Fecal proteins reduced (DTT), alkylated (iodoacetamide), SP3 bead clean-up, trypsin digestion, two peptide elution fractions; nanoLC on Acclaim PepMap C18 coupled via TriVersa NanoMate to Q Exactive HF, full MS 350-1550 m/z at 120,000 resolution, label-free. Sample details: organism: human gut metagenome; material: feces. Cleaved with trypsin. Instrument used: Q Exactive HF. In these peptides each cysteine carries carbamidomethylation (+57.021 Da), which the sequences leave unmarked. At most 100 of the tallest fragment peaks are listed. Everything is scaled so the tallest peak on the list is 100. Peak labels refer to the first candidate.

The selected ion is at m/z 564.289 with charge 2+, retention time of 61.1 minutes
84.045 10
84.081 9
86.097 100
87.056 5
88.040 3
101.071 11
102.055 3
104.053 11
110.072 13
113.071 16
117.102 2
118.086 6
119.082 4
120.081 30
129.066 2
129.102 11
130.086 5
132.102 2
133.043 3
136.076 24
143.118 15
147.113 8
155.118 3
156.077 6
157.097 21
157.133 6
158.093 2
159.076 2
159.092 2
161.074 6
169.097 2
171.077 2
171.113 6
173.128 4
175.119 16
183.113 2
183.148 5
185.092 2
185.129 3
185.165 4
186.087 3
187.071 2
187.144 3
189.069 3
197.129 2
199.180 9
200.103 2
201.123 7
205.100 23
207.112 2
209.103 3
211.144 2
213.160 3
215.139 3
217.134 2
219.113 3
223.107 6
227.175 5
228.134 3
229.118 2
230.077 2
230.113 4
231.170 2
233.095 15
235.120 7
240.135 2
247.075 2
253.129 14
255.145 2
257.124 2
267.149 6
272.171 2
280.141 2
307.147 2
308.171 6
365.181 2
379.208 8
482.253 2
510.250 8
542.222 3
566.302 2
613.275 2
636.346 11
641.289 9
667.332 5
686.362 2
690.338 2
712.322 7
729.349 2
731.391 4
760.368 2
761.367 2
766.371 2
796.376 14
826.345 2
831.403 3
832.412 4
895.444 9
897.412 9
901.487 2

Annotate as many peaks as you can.
118.09 (y1 +V); 231.17 (y2 +I); 171.11 (b2 +VA); 308.17 (b3 +H); 379.21 (b4 +A); 510.25 (b5 +M); 641.29 (b6 +M); 712.32 (b7 +A); 897.41 (b9 +QG); 213.16 (y2-H2O); 143.12 (a2); 482.25 (a5); 257.12 (internal AQG); 280.14 (internal AHA); 84.05 (Imm-Q-NH3); 86.10 (Imm-L/I); 101.07 (Imm-Q); 104.05 (Imm-M); 110.07 (Imm-H)

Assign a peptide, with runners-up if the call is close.
VAHAMMAQGIV
Confidence: 0.99

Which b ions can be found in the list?
b2, b3, b4, b5, b6, b7 and b9.